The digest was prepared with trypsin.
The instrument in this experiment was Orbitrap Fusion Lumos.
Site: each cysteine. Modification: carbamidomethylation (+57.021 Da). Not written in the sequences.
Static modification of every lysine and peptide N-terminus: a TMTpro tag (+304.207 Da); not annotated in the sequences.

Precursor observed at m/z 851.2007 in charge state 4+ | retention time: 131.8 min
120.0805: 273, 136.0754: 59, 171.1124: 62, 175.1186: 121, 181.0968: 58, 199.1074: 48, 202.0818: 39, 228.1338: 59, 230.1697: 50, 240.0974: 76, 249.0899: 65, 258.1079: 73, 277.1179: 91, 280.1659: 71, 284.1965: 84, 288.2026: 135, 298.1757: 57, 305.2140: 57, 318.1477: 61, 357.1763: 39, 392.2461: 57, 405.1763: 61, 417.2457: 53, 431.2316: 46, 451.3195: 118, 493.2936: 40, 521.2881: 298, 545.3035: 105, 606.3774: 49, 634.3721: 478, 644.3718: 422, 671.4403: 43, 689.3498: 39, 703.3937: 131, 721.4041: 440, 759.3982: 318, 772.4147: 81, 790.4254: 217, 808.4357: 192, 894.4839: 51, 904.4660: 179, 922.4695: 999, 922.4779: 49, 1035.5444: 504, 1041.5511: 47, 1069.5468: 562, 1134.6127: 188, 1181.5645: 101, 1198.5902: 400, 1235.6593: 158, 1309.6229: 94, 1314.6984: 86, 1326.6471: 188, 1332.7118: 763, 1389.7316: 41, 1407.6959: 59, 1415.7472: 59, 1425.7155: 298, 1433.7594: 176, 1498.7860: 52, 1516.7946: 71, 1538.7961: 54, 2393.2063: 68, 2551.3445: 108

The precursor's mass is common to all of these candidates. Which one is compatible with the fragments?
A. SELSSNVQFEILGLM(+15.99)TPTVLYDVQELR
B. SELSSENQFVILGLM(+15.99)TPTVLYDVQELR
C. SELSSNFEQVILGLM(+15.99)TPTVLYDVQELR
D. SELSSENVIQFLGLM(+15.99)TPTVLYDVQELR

Selected: C, SELSSNFEQVILGLM(+15.99)TPTVLYDVQELR. The b and y ions that match come to 20 for A, 20 for B, 23 for C and 18 for D.

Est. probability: 99%
Peaks accounted for: 922.4695 is y7; 1332.7118 is y11; 1069.5468 is b7; 1035.5444 is y8; 634.3721 is b3; 721.4041 is b4; 644.3718 is y5; 1198.5902 is b8; 759.3982 is y6; 1425.7155 is b10; 521.2881 is b2; 120.0805 is imm. F; 790.4254 is b5-H2O; 808.4357 is b5; 1134.6127 is y9; 1326.6471 is b9; 904.4660 is b6-H2O; 1433.7594 is y12; 1235.6593 is y10; 288.2026 is y2; 703.3937 is b4-H2O; 175.1186 is y1; 545.3035 is y4; 1181.5645 is b8-NH3; 1309.6229 is b9-NH3; 277.1179 is internal-FE; 1314.6984 is y11-H2O; 284.1965 is internal-ILG; 240.0974 is internal-EQ-H2O; 258.1079 is internal-EQ; 280.1659 is internal-PTV-H2O; 1516.7946 is y13-CH4SO; 249.0899 is internal-M(+15.99)T; 171.1124 is internal-LG; 405.1763 is internal-FEQ; 318.1477 is internal-GLM(+15.99); 1407.6959 is b10-H2O; 1415.7472 is y12-H2O; 228.1338 is internal-QV; 136.0754 is imm. Y; 181.0968 is internal-TP-H2O; 298.1757 is internal-PTV; 305.2140 is intact tag; 392.2461 is b1; 1538.7961 is b11; 417.2457 is y3; 894.4839 is a6; 606.3774 is a3; 922.4779 is b6; 199.1074 is internal-TP; 1041.5511 is a7; 431.2316 is internal-LGLM(+15.99); 493.2936 is a2; 357.1763 is internal-EQV; 689.3498 is internal-PTVLYD; 202.0818 is internal-SN